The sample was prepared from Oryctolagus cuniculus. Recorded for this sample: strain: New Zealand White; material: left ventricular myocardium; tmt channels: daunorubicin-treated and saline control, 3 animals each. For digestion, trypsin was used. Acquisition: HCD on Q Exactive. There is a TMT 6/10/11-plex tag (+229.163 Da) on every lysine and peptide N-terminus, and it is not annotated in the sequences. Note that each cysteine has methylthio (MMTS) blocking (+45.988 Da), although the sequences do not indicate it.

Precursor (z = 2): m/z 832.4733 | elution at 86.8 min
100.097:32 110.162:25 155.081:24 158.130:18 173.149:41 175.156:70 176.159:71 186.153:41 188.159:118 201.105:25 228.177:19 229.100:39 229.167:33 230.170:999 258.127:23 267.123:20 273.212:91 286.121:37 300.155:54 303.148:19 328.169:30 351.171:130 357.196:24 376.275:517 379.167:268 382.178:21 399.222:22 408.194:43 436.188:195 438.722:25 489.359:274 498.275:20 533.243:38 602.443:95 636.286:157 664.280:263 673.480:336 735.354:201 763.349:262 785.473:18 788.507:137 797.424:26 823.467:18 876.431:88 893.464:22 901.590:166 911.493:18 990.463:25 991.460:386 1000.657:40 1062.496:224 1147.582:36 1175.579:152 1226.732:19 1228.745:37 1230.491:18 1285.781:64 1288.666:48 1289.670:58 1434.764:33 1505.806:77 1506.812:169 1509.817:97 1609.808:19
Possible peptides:
1) CGPMVLDALIK 0.99
Mods: only the fixed ones | Molecular formula: C68[13C]8H132N14[15N]2O18S3 | Cleavages seen: 10 of 10 | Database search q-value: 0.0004 | Source protein: Succinate dehydrogenase [ubiquinone] iron-sulfur subunit, mitochondrial (SDHB, A0A5F9CBI8) | Protein's organism: Oryctolagus cuniculus | Measured neutral mass: 1662.932 Da
Assigned peaks:
GP internal: 155.081
PM-CO internal: 201.105
PM internal: 229.100
tag ion: 230.170
GPM internal: 286.121
LDA internal: 300.155
PMV internal: 328.169
a1: 351.171
y1: 376.275
b1: 379.167
VLDA internal: 399.222
a2: 408.194
b2: 436.188
y2: 489.359
b3: 533.243
y3: 602.443
a4: 636.286
b4: 664.280
y4: 673.480
a5: 735.354
b5: 763.349
y5: 788.507
p-H2O++: 823.467
b6: 876.431
y6: 901.590
b7: 991.460
y7: 1000.657
b8: 1062.496
a9: 1147.582
b9: 1175.579
y9: 1228.745
y10: 1285.781
b10: 1288.666
b10 isotope: 1289.670